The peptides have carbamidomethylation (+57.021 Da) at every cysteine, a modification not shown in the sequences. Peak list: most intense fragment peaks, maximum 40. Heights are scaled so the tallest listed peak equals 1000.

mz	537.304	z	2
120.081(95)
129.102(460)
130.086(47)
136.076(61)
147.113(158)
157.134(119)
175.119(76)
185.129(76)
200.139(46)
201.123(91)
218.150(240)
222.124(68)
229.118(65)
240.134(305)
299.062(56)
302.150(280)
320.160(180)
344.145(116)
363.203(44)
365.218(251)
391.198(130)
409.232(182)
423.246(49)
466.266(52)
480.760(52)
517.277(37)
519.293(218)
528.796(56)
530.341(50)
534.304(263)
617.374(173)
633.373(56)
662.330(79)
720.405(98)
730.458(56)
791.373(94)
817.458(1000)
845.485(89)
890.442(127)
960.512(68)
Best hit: LDDLSLNRK
Confidence: 99%
Mods: none
Chemical formula: C45H80N14O16
Calculated monoisotopic mass: 1072.5877 Da
Explained intensity: 26%
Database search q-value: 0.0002
From protein: CopG family transcriptional regulator (SMUL_1154, A0AA86DZF6)
Location: 79-87
Organism: Sulfurospirillum multivorans
Annotation: 129.102 y1-H2O | 617.374 y5 | 147.113 y1 | 344.145 b3 | 201.123 a2 | 845.485 y7 | 960.512 y8 | 229.118 b2 | 730.458 y6 | 480.760 y8 2+ | 530.341 y4 | 423.246 y7 2+ | 130.086 y1-NH3

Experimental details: The study's record names Sulfurospirillum multivorans and Sulfurospirillum cavolei NBRC 109482. Recorded for this sample: material: cells; extract: crude extract, short SDS gel cleanup. Protein cleavage by trypsin. Peptides were fragmented with HCD and the spectra were recorded on Orbitrap Fusion.